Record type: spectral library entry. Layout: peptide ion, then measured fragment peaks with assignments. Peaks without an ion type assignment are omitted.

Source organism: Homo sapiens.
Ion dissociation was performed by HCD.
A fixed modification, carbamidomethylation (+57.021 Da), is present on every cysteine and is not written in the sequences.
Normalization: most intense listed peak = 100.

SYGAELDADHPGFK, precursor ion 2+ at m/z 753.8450
1256.59:25 y12+
1199.57:6 y11+
1128.53:19 y10+
1110.52:4 y10-H2O+
999.49:25 y9+
886.41:32 y8+
771.38:16 y7+
700.34:4 y6+
628.80:3 y12++
585.32:17 y5+
555.76:3 y10-H2O++
448.26:63 y4+
439.16:7 int. DADH
379.16:7 b4+
351.20:6 y3+
351.17:4 a4+
308.12:46 b3+
302.15:4 int. PGF
294.18:7 y2+
258.11:11 int. GAE
251.10:27 b2+
223.11:100 a2+
221.09:5 int. YG
155.08:4 int. PG
147.11:5 y1+
136.08:14 imm(Y)
129.10:8 y1-H2O+
129.07:11 int. GA
120.08:8 imm(F)
110.07:10 imm(H)
102.05:4 imm(E)
101.07:4 int. GA-CO
Confidence in the match: 0.99